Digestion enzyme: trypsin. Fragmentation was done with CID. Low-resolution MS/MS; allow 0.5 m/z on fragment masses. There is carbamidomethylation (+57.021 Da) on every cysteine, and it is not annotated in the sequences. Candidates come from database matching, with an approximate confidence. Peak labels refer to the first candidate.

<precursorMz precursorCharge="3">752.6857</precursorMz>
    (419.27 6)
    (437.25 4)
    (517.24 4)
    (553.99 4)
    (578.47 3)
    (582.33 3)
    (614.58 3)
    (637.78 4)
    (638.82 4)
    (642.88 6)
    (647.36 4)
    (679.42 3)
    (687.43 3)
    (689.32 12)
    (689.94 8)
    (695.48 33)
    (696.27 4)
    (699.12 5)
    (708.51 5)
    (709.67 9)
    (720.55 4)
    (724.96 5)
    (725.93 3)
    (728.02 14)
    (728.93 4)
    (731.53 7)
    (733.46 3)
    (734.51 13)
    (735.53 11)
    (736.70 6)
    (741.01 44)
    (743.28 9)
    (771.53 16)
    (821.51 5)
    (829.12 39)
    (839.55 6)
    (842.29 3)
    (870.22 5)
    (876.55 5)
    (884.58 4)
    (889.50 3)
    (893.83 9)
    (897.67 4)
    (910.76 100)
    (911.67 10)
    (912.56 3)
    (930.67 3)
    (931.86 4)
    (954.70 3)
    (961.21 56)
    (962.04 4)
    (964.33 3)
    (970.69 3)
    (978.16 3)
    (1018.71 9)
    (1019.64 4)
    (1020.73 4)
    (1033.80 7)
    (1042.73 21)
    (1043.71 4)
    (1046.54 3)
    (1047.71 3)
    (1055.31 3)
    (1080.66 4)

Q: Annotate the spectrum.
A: 728.02 y13^2+; 771.53 y14^2+ +S; 829.12 y15^2+ +D; 910.76 y16^2+ +Y; 961.21 y17^2+ +T; 1042.73 y18^2+ +Y; 695.48 y18^3+; 437.25 b4; 689.32 y6-NH3

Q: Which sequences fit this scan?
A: GDYTYDSGLEALQHLMSLDK, 0.99

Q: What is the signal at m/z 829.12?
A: For m/z 829.12, the assignment is y15^2+: the last 15 residues (DSGLEALQHLMSLDK), charge 2+.